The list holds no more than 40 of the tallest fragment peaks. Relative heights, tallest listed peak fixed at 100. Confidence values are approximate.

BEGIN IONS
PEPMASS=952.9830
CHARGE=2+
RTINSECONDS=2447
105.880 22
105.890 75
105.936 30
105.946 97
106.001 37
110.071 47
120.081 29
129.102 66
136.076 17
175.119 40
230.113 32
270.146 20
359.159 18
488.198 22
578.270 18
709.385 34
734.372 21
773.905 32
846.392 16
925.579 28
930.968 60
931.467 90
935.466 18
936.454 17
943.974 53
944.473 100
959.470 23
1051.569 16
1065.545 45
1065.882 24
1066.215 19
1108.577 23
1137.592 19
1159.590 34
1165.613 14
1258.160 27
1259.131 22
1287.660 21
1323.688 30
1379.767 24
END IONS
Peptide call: TQEELQSLLERAMNSR
Confidence: 90%
Mods: none
Monoisotopic mass: 1903.9422 Da
Precursor mass error: +4.9 ppm
Bonds covered: 6 of 15
Order taken from the database: T1-Q2, L5-E10, A12-S15
Fragment annotation: 175.12 [y1]; 230.11 [b2]; 359.16 [b3]; 488.20 [b4]; 578.27 [y5]; 709.39 [y12++]; 734.37 [y6]; 773.91 [y13++]; 846.39 [y7-NH3]; 943.97 [p-H2O++]; 944.47 [p-NH3++]; 959.47 [y8-NH3]; 1159.59 [y10-NH3]; 1287.66 [y11-NH3]

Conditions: Taxon: Akkermansia muciniphila ATCC BAA-835. Peptides were generated by digestion with trypsin. Recorded with HCD fragmentation (instrument: Orbitrap Exploris 480).